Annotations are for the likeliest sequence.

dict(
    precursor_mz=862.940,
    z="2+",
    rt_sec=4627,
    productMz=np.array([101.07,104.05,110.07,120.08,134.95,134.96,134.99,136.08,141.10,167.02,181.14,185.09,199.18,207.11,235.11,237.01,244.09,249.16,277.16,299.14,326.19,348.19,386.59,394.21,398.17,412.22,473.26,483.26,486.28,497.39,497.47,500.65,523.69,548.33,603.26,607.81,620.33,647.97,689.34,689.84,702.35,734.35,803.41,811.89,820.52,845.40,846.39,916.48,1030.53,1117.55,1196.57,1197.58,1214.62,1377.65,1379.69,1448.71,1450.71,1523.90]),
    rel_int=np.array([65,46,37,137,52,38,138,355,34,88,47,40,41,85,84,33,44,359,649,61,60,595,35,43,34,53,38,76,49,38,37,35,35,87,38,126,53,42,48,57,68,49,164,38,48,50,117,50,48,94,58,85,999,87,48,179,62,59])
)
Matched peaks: [(181.14, "y1 +R(+6.02)"), (486.28, "y4 +TGF"), (702.35, "y6 +SE"), (803.41, "y7 +T"), (916.48, "y8 +I"), (1030.53, "y9 +N"), (1117.55, "y10 +S"), (1214.62, "y11 +P"), (607.81, "y11²⁺"), (1377.65, "y12 +Y"), (689.34, "y12²⁺"), (1448.71, "y13 +A"), (277.16, "b2 +IY"), (348.19, "b3 +A"), (1197.58, "y11-NH3"), (249.16, "a2"), (185.09, "int. PS"), (207.11, "int. YA-CO"), (235.11, "int. YA"), (299.14, "int. PSN"), (398.17, "int. YAY"), (412.22, "int. PSNI"), (120.08, "immonium F"), (136.08, "immonium Y"), (689.84, "y12²⁺ isotope")]
Proposed sequence: IYAYPSNITSETGFR(+6.02), 0.99
Elemental formula: C72[13C]6H115N19O25; Explained intensity: 72%; Bonds covered: 10 of 14; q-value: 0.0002; Source protein: Transmembrane protein 192 (TMEM192, Q8IY95); Organism: Homo sapiens; Precursor neutral mass: 1723.865 Da; Order not fixed by the main ion series: I1-Y2, S10-E11, T12-F14

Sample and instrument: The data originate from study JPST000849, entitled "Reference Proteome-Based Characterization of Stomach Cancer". The analysed material came from Homo sapiens. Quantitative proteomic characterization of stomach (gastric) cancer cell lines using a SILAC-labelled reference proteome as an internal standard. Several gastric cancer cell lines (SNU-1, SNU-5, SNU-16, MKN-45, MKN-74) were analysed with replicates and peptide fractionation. Recorded for this sample: strain: SNU-16; material: cells; health: stomach cancer; fraction: fraction 6. The proteins were cleaved with trypsin. Fragmentation by HCD; spectra measured on Q Exactive.